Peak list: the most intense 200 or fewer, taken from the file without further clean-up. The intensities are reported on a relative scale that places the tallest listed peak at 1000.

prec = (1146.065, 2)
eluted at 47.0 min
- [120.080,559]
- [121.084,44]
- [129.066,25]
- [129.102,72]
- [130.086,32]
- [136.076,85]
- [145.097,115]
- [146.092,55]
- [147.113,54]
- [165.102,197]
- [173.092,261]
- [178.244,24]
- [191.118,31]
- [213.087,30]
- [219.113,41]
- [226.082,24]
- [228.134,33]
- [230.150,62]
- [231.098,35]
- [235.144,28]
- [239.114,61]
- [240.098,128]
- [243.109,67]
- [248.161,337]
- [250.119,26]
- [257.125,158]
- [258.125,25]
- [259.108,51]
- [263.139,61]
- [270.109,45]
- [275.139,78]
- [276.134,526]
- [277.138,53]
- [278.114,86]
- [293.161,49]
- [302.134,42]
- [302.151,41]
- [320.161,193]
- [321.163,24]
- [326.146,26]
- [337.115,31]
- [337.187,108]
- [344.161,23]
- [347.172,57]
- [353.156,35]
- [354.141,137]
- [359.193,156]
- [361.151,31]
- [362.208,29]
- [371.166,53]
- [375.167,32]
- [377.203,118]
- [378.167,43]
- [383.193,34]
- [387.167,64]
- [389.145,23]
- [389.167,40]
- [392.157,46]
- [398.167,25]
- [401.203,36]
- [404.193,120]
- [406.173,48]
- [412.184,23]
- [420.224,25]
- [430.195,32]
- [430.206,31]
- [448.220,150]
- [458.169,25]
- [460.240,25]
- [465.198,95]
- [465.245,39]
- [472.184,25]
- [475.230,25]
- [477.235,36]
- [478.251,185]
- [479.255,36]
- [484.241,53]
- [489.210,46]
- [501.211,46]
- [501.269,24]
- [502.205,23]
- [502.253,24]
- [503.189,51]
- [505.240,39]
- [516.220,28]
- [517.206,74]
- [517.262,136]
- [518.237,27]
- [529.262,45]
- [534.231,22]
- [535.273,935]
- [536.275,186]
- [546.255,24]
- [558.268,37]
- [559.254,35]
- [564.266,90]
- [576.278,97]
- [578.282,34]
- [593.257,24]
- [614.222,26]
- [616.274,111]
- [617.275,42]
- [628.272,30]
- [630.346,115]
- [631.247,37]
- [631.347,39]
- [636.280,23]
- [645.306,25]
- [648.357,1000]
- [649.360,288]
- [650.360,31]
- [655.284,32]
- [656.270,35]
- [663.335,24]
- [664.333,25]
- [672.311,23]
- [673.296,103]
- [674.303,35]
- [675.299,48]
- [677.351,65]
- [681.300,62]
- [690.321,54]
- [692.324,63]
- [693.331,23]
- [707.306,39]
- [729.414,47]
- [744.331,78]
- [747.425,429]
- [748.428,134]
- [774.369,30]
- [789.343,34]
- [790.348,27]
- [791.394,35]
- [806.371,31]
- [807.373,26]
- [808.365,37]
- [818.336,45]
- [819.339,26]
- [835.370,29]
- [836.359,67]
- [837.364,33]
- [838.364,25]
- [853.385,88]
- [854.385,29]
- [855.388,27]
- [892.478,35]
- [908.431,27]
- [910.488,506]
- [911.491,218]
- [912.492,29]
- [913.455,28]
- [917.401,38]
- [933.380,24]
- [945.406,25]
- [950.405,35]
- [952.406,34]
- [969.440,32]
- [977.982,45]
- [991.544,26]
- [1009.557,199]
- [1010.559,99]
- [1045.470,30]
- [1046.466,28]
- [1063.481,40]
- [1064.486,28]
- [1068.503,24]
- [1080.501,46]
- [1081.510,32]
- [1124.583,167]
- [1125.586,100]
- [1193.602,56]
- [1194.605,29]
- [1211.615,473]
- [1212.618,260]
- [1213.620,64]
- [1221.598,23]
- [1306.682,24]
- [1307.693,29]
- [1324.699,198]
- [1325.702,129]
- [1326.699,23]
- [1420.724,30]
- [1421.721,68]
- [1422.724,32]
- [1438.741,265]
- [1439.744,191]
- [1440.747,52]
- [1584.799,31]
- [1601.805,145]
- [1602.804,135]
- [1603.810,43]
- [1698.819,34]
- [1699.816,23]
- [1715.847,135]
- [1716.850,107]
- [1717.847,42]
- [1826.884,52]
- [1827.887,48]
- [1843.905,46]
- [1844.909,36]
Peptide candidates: {"TAFQQNYNLSDVYVLGTETK": "near certain"}
Mods: none | Formula: C102H155N25O35 | Intensity explained: 79% | Protein match: Uncharacterized protein (CUB97_08005, A0A2D3M5J7) | Residues whose order the peaks leave open: T1-A2
Annotated peaks: y1 147.113 | y2 248.161 | y3 377.203 | y4 478.251 | y5 535.273 | y6 648.357 | y7 747.425 | y8 910.488 | y9 1009.557 | y10 1124.583 | y11 1211.615 | y12 1324.699 | y13 1438.741 | y14 1601.805 | y15 1715.847 | y16 1843.905 | b2 173.092 | b3 320.161 | b4 448.220 | b5 576.278 | b6 690.321 | b7 853.385 | y1-H2O 129.102 | y1-NH3 130.086 | y2-H2O 230.150 | y3-H2O 359.193 | y4-H2O 460.240 | y5-H2O 517.262 | y6-H2O 630.346 | y7-H2O 729.414 | y8-H2O 892.478 | y9-H2O 991.544 | y11-H2O 1193.602 | y12-H2O 1306.682 | y13-H2O 1420.724 | y13-NH3 1421.721 | y15-NH3 1698.819 | y16-NH3 1826.884 | y16-H2O++ 913.455 | y17-NH3++ 977.982 | b3-H2O 302.151 | b4-H2O 430.206 | b5-H2O 558.268 | b5-NH3 559.254 | b6-H2O 672.311 | b6-NH3 673.296 | b7-H2O 835.370 | b7-NH3 836.359 | b8-NH3 950.405 | b9-NH3 1063.481 | a2 145.097 | a4 420.224 | int(AF-CO) 191.118 | int(TE-H2O) 213.087 | int(AF) 219.113 | int(NL) 228.134 | int(TE) 231.098 | int(VY-CO) 235.144 | int(QN) 243.109 | int(NY-CO) 250.119 | int(QQ) 257.125 | int(VY) 263.139 | int(FQ) 276.134 | int(NY) 278.114 | int(SDV) 302.134 | int(AFQ) 347.172 | int(VYV) 362.208 | int(QQN) 371.166 | int(DVY) 378.167 | int(GTET) 389.167 | int(NYN) 392.157 | int(LGTE) 401.203 | int(FQQ) 404.193 | int(QNY) 406.173 | int(NLSD) 430.195 | int(SDVY) 465.198 | int(AFQQ) 475.230 | int(DVYV) 477.235 | int(NYNL) 505.240 | int(FQQN) 518.237 | int(QQNY) 534.231 | imm(F) 120.080 | imm(Y) 136.076 | imm(F) 13C 121.084 | int(QQ) 13C 258.125 | int(FQ) 13C 277.138 | b3 13C 321.163 | y4 13C 479.255 | y5 13C 536.275 | y6-H2O 13C 631.347 | y6 13C 649.360 | y6 13C2 650.360 | b6-NH3 13C 674.303 | y7 13C 748.428 | b7-NH3 13C 837.364 | b7-NH3 13C2 838.364 | b7 13C 854.385 | b7 13C2 855.388 | y8 13C 911.491 | y8 13C2 912.492 | y9 13C 1010.559 | b9-NH3 13C 1064.486 | y10 13C 1125.586 | y11-H2O 13C 1194.605 | y11 13C 1212.618 | y11 13C2 1213.620 | y12-H2O 13C 1307.693 | y12 13C 1325.702 | y12 13C2 1326.699 | y13-NH3 13C 1422.724 | y13 13C 1439.744 | y13 13C2 1440.747 | y14 13C 1602.804 | y14 13C2 1603.810 | y15-NH3 13C 1699.816 | y15 13C 1716.850 | y15 13C2 1717.847 | y16-NH3 13C 1827.887 | y16 13C 1844.909

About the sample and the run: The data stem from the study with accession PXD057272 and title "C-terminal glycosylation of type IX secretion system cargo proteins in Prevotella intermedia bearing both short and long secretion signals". The material is from Prevotella intermedia ATCC 25611 = DSM 20706. Sample details: strain: ATCC 25611; medium: brain-heart infusion and tryptic soy broth with hemin, vitamin K and cysteine; time: 24 h growth. Digestion was done with trypsin. Instrument | Orbitrap Fusion Lumos.